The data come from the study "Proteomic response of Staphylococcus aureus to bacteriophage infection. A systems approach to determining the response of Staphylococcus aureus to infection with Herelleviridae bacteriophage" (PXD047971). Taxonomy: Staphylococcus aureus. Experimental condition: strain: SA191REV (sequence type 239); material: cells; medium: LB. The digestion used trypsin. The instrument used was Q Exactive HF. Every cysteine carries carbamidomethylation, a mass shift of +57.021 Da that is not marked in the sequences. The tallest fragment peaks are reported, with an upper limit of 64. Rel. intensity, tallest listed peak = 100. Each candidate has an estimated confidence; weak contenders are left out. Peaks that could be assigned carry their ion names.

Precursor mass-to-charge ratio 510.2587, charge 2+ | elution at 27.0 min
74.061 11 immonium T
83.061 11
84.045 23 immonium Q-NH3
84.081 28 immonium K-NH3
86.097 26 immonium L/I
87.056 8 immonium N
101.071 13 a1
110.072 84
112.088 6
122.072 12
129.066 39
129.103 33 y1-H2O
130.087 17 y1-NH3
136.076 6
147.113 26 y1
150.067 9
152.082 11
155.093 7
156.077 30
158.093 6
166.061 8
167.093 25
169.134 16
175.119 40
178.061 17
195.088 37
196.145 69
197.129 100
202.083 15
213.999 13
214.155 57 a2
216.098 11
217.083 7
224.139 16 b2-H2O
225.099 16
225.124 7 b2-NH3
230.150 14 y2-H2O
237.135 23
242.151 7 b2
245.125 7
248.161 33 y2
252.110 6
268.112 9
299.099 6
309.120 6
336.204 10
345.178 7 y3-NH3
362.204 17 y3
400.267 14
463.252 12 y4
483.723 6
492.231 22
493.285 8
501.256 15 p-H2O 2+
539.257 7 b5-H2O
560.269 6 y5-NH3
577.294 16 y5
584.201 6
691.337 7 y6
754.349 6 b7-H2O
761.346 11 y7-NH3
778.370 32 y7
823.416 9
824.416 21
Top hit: QISNNTNTK (confidence 99%)
Modifications: none | Theoretical neutral mass: 1018.5043 Da | Intensity explained: 38% | Source protein: Cyclic pyranopterin monophosphate synthase (moaC, P65394) | Protein positions: 43-51 | Neutral mass: 1018.503 Da | Residues whose order the peaks leave open: Q1-I2